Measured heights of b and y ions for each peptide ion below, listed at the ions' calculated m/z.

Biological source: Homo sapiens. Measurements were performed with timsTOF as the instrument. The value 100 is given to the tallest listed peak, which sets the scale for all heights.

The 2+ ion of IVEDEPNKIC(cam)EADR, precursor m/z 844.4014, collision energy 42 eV
m=213.160;h=46 b2
m=290.146;h=55 y2
m=342.202;h=66 b3
m=361.183;h=45 y3
m=457.229;h=36 b4
m=490.226;h=42 y4
m=586.272;h=100 b5
m=650.256;h=69 y5
m=683.325;h=32 b6
m=763.340;h=45 y6
m=797.368;h=32 b7
m=891.435;h=36 y7
m=925.463;h=33 b8
m=1005.478;h=96 y8
m=1038.547;h=45 b9
m=1102.531;h=76 y9
m=1231.574;h=20 y10
m=1327.620;h=23 b11
m=1475.643;h=37 y12
m=1513.684;h=42 b13

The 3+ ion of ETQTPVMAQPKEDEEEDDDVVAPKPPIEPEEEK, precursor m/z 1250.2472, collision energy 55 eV
m=631.293;h=100 y5
m=646.840;h=42 y11++
m=682.359;h=59 y12++
m=731.893;h=52 y13++
m=787.365;h=51 b7
m=858.403;h=84 b8
m=873.420;h=61 y7
m=1067.526;h=24 y9
m=1363.710;h=67 y12

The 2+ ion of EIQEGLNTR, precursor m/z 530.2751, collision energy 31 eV
m=276.167;h=37 y2
m=390.210;h=27 y3
m=503.294;h=15 y4
m=560.315;h=100 y5
m=689.358;h=24 y6
m=817.416;h=42 y7
m=930.500;h=26 y8

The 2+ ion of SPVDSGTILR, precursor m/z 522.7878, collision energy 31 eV
m=399.187;h=34 b4
m=486.219;h=26 b5
m=502.335;h=18 y4
m=559.356;h=22 y5
m=646.388;h=51 y6
m=761.415;h=100 y7
m=860.484;h=56 y8

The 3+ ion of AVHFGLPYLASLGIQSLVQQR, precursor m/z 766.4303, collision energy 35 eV
m=361.703;h=62 b7++
m=431.236;h=29 y3
m=443.235;h=44 b8++
m=455.240;h=30 b4
m=499.777;h=63 b9++
m=512.262;h=34 b5
m=530.305;h=44 y4
m=535.295;h=62 b10++
m=578.811;h=36 b11++
m=625.346;h=39 b6
m=643.389;h=49 y5
m=650.373;h=33 y12++
m=663.864;h=52 b13++
m=706.915;h=32 y13++
m=720.406;h=59 b14++
m=722.398;h=34 b7
m=730.421;h=100 y6
m=858.479;h=53 y7
m=885.462;h=36 b8
m=934.027;h=52 b18++
m=971.563;h=33 y8
m=998.546;h=6 b9
m=1028.585;h=38 y9
m=1069.583;h=18 b10
m=1141.669;h=31 y10
m=1156.615;h=41 b11
m=1269.699;h=78 b12
m=1326.720;h=18 b13

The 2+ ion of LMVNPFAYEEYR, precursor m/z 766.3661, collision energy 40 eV
m=245.132;h=71 b2
m=467.225;h=74 y3
m=596.267;h=44 y4
m=759.331;h=43 y5
m=830.368;h=70 y6
m=977.436;h=37 y7
m=1074.489;h=100 y8
m=1188.532;h=20 y9
m=1287.600;h=78 y10